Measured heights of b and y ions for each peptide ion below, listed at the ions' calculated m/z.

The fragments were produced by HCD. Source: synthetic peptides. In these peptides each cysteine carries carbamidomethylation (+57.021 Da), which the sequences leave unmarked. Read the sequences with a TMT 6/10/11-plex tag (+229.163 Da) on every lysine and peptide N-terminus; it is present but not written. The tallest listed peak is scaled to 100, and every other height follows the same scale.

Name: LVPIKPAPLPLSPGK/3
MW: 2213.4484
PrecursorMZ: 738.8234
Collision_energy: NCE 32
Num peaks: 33
265.679 2 y3++
309.195 2 y4++
343.254 23 b1
376.276 5 y1
414.263 10 y6++
433.297 2 y2
442.323 44 b2
505.362 54 b5++
519.331 3 y8++
530.350 44 y3
553.889 3 b6++
589.407 82 b7++
603.376 3 y10++
617.382 26 y4
637.934 5 b8++
652.460 4 b4
694.476 100 b9++
730.466 6 y5
743.002 1 b10++
782.005 8 y11++
799.544 16 b11++
827.519 74 y6
838.547 2 y12++
843.060 21 b12++
887.074 60 y13++
936.608 17 y14++
940.603 4 y7
1009.717 6 b5
1037.656 28 y8
1108.693 2 y9
1177.807 5 b7
1205.745 21 y10
1387.944 5 b9

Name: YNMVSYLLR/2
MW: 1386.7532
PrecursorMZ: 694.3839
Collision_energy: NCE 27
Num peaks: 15
175.119 100 y1
288.203 7 y2
393.234 44 b1
401.287 6 y3
507.276 15 b2
638.317 16 b3
651.382 17 y5
737.385 26 b4
750.451 16 y6
824.417 18 b5
881.491 19 y7
987.481 44 b6
995.534 49 y8
1100.565 68 b7
1213.649 66 b8

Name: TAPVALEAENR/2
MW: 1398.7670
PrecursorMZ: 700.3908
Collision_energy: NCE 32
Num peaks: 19
289.162 74 y2
331.218 63 b1
402.255 97 b2
418.204 3 y3
489.242 51 y4
499.308 4 b3
598.376 23 b4
618.284 8 y5
669.413 48 b5
731.368 11 y6
782.497 26 b6
802.405 16 y7
901.474 6 y8
911.540 42 b7
982.577 16 b8
998.527 100 y9
1069.564 43 y10
1111.620 31 b9
1225.663 18 b10

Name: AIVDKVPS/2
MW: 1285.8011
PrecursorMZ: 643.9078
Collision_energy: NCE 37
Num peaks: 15
203.103 13 y2
301.207 34 b1
302.171 1 y3
414.291 26 b2
493.326 65 b5++
513.360 16 b3
542.860 100 b6++
591.387 6 b7++
628.387 47 b4
659.429 28 y4
774.456 8 y5
873.524 12 y6
985.645 3 b5
986.608 10 y7
1084.713 2 b6